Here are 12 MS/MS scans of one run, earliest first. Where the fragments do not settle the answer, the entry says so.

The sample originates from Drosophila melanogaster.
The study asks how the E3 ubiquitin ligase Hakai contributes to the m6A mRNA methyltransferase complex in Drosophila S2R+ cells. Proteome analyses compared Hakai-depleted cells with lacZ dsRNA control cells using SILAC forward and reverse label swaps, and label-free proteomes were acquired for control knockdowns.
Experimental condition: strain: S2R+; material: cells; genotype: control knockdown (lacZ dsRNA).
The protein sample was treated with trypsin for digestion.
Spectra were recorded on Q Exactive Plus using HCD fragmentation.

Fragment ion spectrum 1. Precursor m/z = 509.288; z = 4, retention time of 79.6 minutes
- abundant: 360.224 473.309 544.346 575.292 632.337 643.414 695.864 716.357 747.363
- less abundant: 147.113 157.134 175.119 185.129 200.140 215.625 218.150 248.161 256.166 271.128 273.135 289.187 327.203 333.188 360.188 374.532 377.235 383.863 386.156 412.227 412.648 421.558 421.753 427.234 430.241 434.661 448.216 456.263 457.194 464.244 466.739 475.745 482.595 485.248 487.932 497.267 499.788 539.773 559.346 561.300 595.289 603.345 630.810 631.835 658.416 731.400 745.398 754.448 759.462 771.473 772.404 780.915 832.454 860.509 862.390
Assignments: 147.113 y1, 157.134 AL-28 internal, 185.129 AL internal, 200.140 y2-18, 218.150 y2, 256.166 AIA internal, 289.187 y3, 327.203 AIAA internal, 360.188 b9^3+, 360.224 y4, 383.863 b10^3+, 421.558 b11^3+, 464.244 b12^3+, 466.739 b8-18^2+, 473.309 y5, 475.745 b8^2+, 485.248 b4, 497.267 b13^3+, 539.773 b9^2+, 544.346 y6, 575.292 b10^2+, 631.835 b11^2+, 632.337 b11^2+ iso1, 643.414 y7, 695.864 b12^2+, 745.398 b13^2+, 754.448 y8-17, 771.473 y8, 772.404 b14-17^2+, 780.915 b14^2+
Sequence: RAQEEAKHQALQVAIAAAK picked at isotope +1 (prob. 99%)
PTMs: none | Elemental formula: C87H149N29O27 | Calculated mass: 2032.1178 Da | Cleavages seen: 12 of 18

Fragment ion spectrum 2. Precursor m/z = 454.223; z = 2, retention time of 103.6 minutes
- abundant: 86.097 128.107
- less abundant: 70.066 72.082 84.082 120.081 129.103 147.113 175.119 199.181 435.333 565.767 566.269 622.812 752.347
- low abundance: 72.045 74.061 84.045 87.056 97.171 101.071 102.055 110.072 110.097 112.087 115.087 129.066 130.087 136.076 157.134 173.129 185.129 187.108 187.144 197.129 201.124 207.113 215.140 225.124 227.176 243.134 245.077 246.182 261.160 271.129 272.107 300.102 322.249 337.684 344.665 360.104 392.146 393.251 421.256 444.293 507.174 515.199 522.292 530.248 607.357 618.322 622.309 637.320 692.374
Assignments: 72.082 immonium V, 84.045 immonium E-18, 84.082 immonium K-17, 86.097 immonium L/I, 102.055 immonium E, 120.081 immonium F, 128.107 a1, 129.103 y1-18, 130.087 y1-17, 147.113 y1, 243.134 a2, 245.077 DE internal, 246.182 y2, 271.129 b2, 360.104 DDE internal, 392.146 DEF internal, 393.251 y3, 507.174 DDEF internal, 515.199 b4, 522.292 y4, 637.320 y5, 752.347 y6
Sequence: (+42.01)-LDDEFVK (prob. 75%)

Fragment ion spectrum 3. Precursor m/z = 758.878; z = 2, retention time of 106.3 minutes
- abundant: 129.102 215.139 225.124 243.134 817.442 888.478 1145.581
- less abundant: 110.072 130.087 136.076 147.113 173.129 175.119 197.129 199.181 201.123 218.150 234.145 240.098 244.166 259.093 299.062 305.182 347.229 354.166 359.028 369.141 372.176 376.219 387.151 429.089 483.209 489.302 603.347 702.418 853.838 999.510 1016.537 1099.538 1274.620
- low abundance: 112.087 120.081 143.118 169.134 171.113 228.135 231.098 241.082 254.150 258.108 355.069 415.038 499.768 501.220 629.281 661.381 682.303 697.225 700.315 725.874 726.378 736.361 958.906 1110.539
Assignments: 129.102 y1-18, 130.087 y1-17, 147.113 y1, 201.123 y2-17, 215.139 a2, 218.150 y2, 225.124 b2-18, 228.135 NL internal, 231.098 EE-28 internal, 240.098 EQ-18 internal, 241.082 EE-18 internal, 243.134 b2, 258.108 EQ internal, 259.093 EE internal, 305.182 y3, 354.166 b3-18, 369.141 EEQ-18 internal, 372.176 b3, 376.219 y4, 387.151 EEQ internal, 483.209 b4-18, 489.302 y5, 499.768 y10-18^2+, 501.220 b4, 603.347 y6, 629.281 b5, 682.303 b6-18, 700.315 b6, 702.418 y7, 817.442 y8, 888.478 y9, 999.510 y10-17, 1016.537 y10, 1145.581 y11, 1274.620 y12
Sequence: (+42.01)-SLEEQADVNLASAK (prob. 65%)

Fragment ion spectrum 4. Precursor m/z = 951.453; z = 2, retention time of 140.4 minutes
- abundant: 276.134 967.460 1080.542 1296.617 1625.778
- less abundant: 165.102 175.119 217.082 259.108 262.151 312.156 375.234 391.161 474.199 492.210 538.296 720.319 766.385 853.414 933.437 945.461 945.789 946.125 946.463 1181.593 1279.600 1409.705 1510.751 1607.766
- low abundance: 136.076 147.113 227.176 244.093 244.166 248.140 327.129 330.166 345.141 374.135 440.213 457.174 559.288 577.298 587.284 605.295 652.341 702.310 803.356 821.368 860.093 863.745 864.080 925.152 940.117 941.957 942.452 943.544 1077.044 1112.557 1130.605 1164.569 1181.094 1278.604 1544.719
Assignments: 136.076 immonium Y, 175.119 y1, 217.082 DT internal, 244.093 QD internal, 248.140 a2, 259.108 b2-17, 262.151 y2, 276.134 b2, 312.156 DTL-18 internal, 327.129 QDT-18 internal, 330.166 DTL internal, 345.141 QDT internal, 374.135 b3-17, 375.234 y3, 391.161 b3, 474.199 b4-18, 492.210 b4, 538.296 y4, 577.298 a5, 587.284 b5-18, 605.295 b5, 652.341 y5, 702.310 b6-18, 720.319 b6, 766.385 y6, 803.356 b7-18, 821.368 b7, 853.414 y7, 941.957 p-18^2+, 942.452 p-17^2+, 967.460 y8, 1080.542 y9, 1164.569 y10-17, 1181.593 y10, 1278.604 y11-18, 1279.600 y11-17, 1296.617 y11, 1409.705 y12, 1510.751 y13, 1607.766 y14-18, 1625.778 y14
Sequence: FQDTLDTLNSNNYISR picked at isotope +1 (prob. 99%)
PTMs: none | Elemental formula: C81H125N23O30 | Calculated mass: 1899.8963 Da | Cleavages seen: 14 of 15

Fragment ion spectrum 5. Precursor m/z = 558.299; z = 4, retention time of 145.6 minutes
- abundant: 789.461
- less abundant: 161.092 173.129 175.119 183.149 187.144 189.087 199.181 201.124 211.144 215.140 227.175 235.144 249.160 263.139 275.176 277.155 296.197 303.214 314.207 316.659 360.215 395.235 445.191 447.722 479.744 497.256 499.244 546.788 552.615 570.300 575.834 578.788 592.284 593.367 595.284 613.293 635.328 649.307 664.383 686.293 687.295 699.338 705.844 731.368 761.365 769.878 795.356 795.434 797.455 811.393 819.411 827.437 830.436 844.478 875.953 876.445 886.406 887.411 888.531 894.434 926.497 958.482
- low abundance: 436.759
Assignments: 303.214 y2, 395.235 y6^2+, 595.284 b6-18, 613.293 b6, 789.461 y6, 888.531 y7
Sequence: SSHTVTINGNESIVPEIFRK picked at isotope +2 (prob. 60%)

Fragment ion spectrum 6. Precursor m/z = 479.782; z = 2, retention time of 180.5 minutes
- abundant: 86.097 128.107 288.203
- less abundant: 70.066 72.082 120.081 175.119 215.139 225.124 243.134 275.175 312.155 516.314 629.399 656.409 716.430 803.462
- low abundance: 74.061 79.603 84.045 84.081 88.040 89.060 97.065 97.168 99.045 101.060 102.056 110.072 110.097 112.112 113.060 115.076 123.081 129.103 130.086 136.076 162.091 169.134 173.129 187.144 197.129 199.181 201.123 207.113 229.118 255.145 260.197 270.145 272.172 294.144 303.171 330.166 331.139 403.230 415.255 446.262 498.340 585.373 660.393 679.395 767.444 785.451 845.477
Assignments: 86.097 immonium L/I, 88.040 immonium D, 128.107 a1, 173.129 SL-28 internal, 175.119 y1, 201.123 SL internal, 215.139 a2, 225.124 b2-18, 229.118 LD internal, 243.134 b2, 288.203 y2, 312.155 b3-18, 330.166 b3, 403.230 y3, 516.314 y4, 629.399 y5, 716.430 y6, 785.451 y7-18, 803.462 y7
Sequence: (+42.01)-LSSLLDLR (prob. 85%)
PTMs: acetylation on the N-terminus | Elemental formula: C42H75N11O14 | Calculated mass: 957.5495 Da | Cleavages seen: 7 of 7

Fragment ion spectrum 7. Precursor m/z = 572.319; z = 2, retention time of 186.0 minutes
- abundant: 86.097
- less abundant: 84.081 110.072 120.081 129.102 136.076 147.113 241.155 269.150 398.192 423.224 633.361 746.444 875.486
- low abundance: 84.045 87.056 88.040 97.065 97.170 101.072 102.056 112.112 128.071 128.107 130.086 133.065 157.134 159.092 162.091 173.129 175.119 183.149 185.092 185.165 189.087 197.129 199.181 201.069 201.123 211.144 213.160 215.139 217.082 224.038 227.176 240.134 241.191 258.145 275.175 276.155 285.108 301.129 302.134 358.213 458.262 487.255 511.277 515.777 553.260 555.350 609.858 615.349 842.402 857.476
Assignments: 84.045 immonium E-18, 84.081 immonium K-17, 86.097 immonium L/I, 102.056 immonium E, 112.112 a1, 120.081 immonium F, 129.102 y1-18, 130.086 y1-17, 147.113 y1, 183.149 IP-28 internal, 211.144 IP internal, 241.155 a2, 258.145 y2-18, 269.150 b2, 276.155 y2, 358.213 PLF internal, 398.192 b3, 423.224 y3, 487.255 PLFE internal, 511.277 b4, 615.349 y5-18, 633.361 y5, 746.444 y6, 857.476 y7-18, 875.486 y7
Sequence: (+26.02)-LEEIPLFEK (prob. 80%)

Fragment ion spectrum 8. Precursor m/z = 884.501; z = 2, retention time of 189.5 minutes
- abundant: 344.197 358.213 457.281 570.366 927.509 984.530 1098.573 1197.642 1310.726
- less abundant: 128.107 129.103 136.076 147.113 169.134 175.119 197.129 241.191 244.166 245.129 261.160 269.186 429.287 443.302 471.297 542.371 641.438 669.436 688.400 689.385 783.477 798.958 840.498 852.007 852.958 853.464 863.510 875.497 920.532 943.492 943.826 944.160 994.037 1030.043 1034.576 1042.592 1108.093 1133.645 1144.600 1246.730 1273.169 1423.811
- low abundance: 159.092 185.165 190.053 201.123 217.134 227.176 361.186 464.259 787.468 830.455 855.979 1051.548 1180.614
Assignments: 169.134 a2, 175.119 y1, 197.129 b2, 217.134 PF-28 internal, 227.176 II internal, 245.129 PF internal, 261.160 FI internal, 344.197 b3, 358.213 PFI internal, 429.287 a4, 457.281 b4, 464.259 y8^2+, 471.297 PFII internal, 542.371 a5, 570.366 b5, 641.438 a6, 669.436 b6, 783.477 b7, 830.455 y7, 840.498 b8, 852.007 p-64^2+, 863.510 y8-64, 875.497 p-17^2+, 920.532 b9-17, 927.509 y8, 984.530 y9, 1034.576 y10-64, 1098.573 y10, 1133.645 y11-64, 1180.614 y11-17, 1197.642 y11, 1246.730 y12-64, 1310.726 y12, 1423.811 y13
Sequence: VPFIIVNGPPGM(+15.99)QLIR picked at isotope +1 (prob. 90%) or VPFIIVNGPP(+15.99)GMQLIR picked at isotope +1 (prob. 10%)
PTMs: oxidation on M12 | Elemental formula: C82H135N21O20S | Calculated mass: 1765.9913 Da | Cleavages seen: 9 of 15

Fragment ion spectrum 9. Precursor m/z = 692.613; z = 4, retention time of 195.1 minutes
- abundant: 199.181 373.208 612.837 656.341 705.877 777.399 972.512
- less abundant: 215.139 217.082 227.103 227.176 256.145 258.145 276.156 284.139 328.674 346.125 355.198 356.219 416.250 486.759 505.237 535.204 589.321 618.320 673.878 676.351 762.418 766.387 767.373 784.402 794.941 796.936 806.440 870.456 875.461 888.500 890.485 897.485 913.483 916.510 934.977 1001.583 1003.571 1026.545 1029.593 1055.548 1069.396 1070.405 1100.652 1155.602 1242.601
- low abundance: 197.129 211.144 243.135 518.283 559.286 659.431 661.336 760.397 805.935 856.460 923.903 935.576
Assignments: 211.144 PI internal, 215.139 EL-28 internal, 217.082 SE internal, 227.103 EP internal, 243.135 EL internal, 256.145 PW-28 internal, 258.145 y2-18, 276.156 y2, 284.139 PW internal, 328.674 y5^2+, 346.125 SEE internal, 355.198 y3-18, 373.208 y3, 559.286 y4, 612.837 b11^2+, 656.341 y5, 705.877 b12^2+, 762.418 b13^2+, 766.387 y6-18, 767.373 y6-17, 784.402 y6, 796.936 b14-18^2+, 805.935 b14^2+, 806.440 b14^2+ iso1, 870.456 b15^2+, 897.485 y7, 934.977 b16^2+, 1055.548 b18^2+, 1242.601 y10
Sequence: KKEPSPM(+15.99)LSPIWISEELQPWPEK picked at isotope +2 (prob. 95%)
PTMs: oxidation on M7 | Elemental formula: C128H197N29O37S | Calculated mass: 2764.4146 Da | Cleavages seen: 11 of 22

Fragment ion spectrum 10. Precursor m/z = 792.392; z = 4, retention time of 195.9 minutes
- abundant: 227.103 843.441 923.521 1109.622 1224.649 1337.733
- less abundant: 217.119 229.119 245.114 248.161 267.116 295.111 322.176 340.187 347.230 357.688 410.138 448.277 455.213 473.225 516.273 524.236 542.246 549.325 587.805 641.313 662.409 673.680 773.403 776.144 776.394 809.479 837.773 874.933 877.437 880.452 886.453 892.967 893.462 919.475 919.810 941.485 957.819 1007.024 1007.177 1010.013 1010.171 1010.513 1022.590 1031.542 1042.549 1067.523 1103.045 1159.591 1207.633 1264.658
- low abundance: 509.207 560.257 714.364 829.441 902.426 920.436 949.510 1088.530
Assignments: 267.116 a2, 295.111 b2, 322.176 EPI-18 internal, 340.187 EPI internal, 357.688 y5^2+, 410.138 b3, 509.207 b4, 587.805 y9^2+, 673.680 y16^3+, 714.364 y5, 776.144 p-64^4+, 776.394 p-64^4+ iso1, 843.441 y21^3+, 877.437 y14^2+, 886.453 y22^3+, 919.475 y23^3+, 919.810 y23^3+ iso1, 941.485 y15^2+, 957.819 y24^3+, 1010.013 y16^2+, 1010.513 y16^2+ iso1, 1067.523 y17^2+, 1103.045 y18^2+, 1159.591 y19^2+, 1264.658 y21^2+
Sequence: M(+15.99)FDVEPIIADHKDVIHDVVFDYYGRR picked at isotope +1 (prob. 90%)
PTMs: oxidation on M1 | Elemental formula: C144H213N37O42S | Calculated mass: 3164.5390 Da | Cleavages seen: 12 of 25

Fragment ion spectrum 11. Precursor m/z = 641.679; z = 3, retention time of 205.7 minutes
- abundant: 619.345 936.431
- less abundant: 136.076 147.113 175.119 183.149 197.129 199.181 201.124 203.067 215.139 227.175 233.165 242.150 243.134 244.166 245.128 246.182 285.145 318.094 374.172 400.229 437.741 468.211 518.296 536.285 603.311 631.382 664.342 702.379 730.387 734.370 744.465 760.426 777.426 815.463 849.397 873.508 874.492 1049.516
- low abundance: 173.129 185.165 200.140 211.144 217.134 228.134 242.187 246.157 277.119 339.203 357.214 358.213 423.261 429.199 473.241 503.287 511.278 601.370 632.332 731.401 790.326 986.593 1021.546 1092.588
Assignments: 147.113 y1, 242.187 b2, 246.182 y2, 318.094 SDD internal, 357.214 y3-18, 374.172 PFE internal, 473.241 PFEV internal, 503.287 EFLL internal, 518.296 b4, 619.345 y5, 631.382 b5, 734.370 y6, 744.465 b6, 849.397 y7, 873.508 b7, 936.431 y8, 986.593 b8, 1049.516 y9
Sequence: IKEFLLEISDDPFEVK picked at isotope +1 (prob. 99%)
PTMs: none | Elemental formula: C90H140N18O28 | Calculated mass: 1921.0084 Da | Cleavages seen: 11 of 15

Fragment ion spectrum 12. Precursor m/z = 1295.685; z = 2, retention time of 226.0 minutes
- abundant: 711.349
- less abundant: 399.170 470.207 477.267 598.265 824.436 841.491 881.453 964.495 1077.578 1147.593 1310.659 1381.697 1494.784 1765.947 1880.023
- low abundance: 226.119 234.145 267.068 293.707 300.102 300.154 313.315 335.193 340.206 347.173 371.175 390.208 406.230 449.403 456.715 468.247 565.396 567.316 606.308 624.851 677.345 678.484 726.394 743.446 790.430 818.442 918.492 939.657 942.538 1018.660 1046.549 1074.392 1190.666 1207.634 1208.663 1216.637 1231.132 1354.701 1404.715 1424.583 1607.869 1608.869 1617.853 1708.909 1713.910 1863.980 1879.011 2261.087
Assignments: 234.145 y2, 300.102 b2, 335.193 y3, 371.175 a3, 399.170 b3, 406.230 y4, 470.207 b4, 477.267 y5, 598.265 b5, 606.308 y6, 677.345 y7, 711.349 b6, 790.430 y8, 824.436 b7, 881.453 b8, 918.492 y9, 964.495 b9-18, 1046.549 y10, 1077.578 b10-18, 1147.593 y11, 1190.666 b11-18, 1208.663 b11, 1310.659 y12, 1381.697 y13, 1494.784 y14, 1607.869 y15, 1608.869 y15 iso1, 1708.909 y16, 1765.947 y17, 1879.011 y18, 1880.023 y18 iso1
Sequence: C(+125.05)AVAQLLGTLLAYTQQLAEAATSK picked at isotope +1 (prob. 99%)
PTMs: N-ethylmaleimide on C1 | Elemental formula: C114H189N29O37S | Calculated mass: 2588.3520 Da | Cleavages seen: 21 of 23